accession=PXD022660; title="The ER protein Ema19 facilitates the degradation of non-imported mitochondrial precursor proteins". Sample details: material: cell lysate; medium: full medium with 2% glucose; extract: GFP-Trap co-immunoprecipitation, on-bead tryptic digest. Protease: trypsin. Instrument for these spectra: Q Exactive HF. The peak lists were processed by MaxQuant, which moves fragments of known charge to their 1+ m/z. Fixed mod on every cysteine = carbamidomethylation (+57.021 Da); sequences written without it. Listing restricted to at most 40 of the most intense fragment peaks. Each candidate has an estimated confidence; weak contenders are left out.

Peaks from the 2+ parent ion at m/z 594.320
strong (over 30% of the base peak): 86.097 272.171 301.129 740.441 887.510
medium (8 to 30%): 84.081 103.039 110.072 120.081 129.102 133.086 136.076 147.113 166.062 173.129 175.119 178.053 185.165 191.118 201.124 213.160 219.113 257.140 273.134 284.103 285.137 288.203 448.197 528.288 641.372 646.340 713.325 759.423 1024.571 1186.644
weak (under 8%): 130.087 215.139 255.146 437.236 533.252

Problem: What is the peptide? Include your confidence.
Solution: YHFVIQQPR (very high)

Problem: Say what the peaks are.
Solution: y1 +R 175.12, y2 +P 272.17, y4 +QQ 528.29, y5 +I 641.37, y6 +V 740.44, y7 +F 887.51, y8 +H 1024.57, b2 +YH 301.13, b3 +F 448.20, y2-NH3 255.15, a2 273.13, internal VI-CO 185.17, internal VI 213.16, internal HF-CO 257.14, internal HF 285.14, L/I immonium 86.10, H immonium 110.07, F immonium 120.08, Y immonium 136.08

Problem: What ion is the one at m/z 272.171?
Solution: m/z 272.171 is y2: the last 2 residues (PR), charge 1+.

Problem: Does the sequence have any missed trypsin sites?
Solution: No missed cleavages.

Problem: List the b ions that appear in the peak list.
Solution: b2 and b3.